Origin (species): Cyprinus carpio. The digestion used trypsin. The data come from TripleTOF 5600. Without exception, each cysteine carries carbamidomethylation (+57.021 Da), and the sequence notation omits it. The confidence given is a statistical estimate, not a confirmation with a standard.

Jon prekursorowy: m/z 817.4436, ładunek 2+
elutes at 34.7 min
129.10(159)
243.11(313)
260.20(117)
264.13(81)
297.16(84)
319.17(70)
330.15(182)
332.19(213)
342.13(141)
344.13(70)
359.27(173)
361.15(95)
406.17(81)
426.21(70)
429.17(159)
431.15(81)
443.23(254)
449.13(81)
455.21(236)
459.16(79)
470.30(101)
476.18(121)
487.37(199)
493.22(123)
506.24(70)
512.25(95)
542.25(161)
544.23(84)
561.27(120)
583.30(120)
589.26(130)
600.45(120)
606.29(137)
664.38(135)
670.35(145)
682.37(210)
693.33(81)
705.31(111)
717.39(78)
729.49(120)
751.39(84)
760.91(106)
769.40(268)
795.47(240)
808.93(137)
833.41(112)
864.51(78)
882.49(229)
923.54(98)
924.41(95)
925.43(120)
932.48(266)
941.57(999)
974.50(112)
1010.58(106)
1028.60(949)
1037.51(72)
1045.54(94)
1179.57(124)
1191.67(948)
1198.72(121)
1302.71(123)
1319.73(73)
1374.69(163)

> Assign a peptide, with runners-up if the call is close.
ISNQYSPDEIKVIK
Chance of being right: 99%

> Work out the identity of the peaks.
y1-H2O 129.10 | int. NQ 243.11 | y2 260.20 | b3-H2O 297.16 | int. PDE 342.13 | y3 359.27 | int. NQY 406.17 | int. SPDE 429.17 | b4 443.23 | int. EIKV 470.30 | y4 487.37 | b5-NH3 589.26 | y5 600.45 | b5 606.29 | b6 693.33 | y12^2 717.39 | y6 729.49 | y13^2 760.91 | precursor-NH3^2 808.93 | y8 941.57 | y9-H2O 1010.58 | y9 1028.60 | y10 1191.67 | y11-NH3 1302.71 | y11 1319.73 | b12 1374.69

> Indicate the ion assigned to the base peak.
The peak at m/z 941.57 belongs to y8, i.e. the last 8 residues (PDEIKVIK), charge 1+.